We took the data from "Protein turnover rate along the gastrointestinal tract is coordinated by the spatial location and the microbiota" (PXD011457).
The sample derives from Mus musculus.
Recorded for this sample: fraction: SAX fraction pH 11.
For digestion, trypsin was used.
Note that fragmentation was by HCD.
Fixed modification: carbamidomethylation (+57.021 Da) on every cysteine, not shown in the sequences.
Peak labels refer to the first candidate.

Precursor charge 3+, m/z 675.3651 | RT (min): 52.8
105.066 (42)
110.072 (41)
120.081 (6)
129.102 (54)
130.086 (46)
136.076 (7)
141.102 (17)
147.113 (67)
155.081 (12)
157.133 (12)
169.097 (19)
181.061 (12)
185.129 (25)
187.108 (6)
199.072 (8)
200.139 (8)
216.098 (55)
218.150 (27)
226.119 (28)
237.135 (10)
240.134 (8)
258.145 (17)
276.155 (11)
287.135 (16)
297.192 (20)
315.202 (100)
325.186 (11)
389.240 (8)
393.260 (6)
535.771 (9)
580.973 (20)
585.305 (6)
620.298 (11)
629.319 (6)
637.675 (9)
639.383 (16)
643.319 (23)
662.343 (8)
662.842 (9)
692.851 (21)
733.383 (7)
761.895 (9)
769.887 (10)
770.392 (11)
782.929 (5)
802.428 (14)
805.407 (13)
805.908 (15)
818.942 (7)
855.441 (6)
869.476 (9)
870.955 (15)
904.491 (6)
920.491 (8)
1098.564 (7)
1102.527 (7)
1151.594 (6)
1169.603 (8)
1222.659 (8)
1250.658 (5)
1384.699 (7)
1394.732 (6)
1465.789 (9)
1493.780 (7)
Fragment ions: [(147.113, "y1+ +K"), (276.155, "y2+ +E"), (389.240, "y3+ +L"), (802.428, "y14++"), (870.955, "y15++ +H"), (580.973, "y15+++"), (920.491, "y16++ +V"), (637.675, "y17+++ +A"), (185.129, "b2+ +IA"), (761.895, "b14++"), (129.102, "y1-H2O+"), (130.086, "y1-NH3+"), (258.145, "y2-H2O+"), (157.133, "a2+"), (110.072, "imm(H)")]
Top hit: IAVHCTVRGAKAEEILEK [90%]
Modified residues: only the fixed ones
Theoretical neutral mass: 2023.0884 Da
Precursor error: -7.4 ppm
Share of listed intensity explained: 34%
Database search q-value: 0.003
Protein: Large ribosomal subunit protein uL5 (Rpl11, Q9CXW4)
Location: 68-85
Measured neutral mass: 2023.073 Da
Likely interfering peptide: SQATAHELRYQVPGAVPAK [z=3] - b2+ 216.098, y2+ 218.150, b3+ 287.135, y3+ 315.202, y7+ 639.383, b12+ 1384.699